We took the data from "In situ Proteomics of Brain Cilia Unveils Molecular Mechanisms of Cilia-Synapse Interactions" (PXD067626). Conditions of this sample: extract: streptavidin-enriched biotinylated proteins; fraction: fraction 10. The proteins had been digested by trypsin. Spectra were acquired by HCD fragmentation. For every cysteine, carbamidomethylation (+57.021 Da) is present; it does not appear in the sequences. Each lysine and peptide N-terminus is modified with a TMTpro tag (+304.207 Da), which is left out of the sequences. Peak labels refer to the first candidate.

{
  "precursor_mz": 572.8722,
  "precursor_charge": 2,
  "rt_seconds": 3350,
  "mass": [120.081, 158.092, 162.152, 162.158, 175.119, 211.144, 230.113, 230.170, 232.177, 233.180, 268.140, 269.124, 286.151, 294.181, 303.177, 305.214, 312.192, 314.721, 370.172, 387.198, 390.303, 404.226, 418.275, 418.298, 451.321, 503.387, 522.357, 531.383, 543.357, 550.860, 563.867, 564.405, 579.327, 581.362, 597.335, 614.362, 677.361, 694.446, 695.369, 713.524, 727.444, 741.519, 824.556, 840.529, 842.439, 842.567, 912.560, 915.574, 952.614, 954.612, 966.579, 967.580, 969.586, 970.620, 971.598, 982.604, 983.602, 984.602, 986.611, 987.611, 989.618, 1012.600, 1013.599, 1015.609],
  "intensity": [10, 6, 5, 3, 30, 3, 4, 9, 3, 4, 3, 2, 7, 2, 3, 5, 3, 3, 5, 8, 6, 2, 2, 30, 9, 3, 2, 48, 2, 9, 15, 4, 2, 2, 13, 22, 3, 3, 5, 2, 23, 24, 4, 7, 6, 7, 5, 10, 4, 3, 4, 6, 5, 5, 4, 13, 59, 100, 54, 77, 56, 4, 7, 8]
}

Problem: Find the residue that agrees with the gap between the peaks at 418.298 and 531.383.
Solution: The gap equals 113.085 and corresponds to leucine or isoleucine (L/I), which has a residue mass of 113.084.

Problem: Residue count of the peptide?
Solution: 7 residues long.

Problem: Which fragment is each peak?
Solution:
y1	175.119
y2	303.177
y3	404.226
y5	614.362
y6	727.444
b1	418.298
b2	531.383
b4	741.519
b5	842.567
b6	970.620
y1-NH3	158.092
y2-NH3	286.151
y3-NH3	387.198
y5-NH3	597.335
b5-H2O	824.556
b6-H2O	952.614
a1	390.303
a2	503.387
a4	713.524
parent-H2O 2+	563.867
int. PLT-H2O	294.181
int. PLT	312.192
tag ion	305.214

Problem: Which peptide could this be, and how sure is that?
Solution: LLPLTQR
Chance of being right: 0.90
Other candidates: ILPITQR [0.05]

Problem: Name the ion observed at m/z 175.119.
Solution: The ion at m/z 175.119 is y1, corresponding to the last residue (R), charge 1+.

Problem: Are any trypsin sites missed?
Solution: Zero.

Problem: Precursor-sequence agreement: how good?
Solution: Computed m/z 572.8723, giving -0.2 ppm error.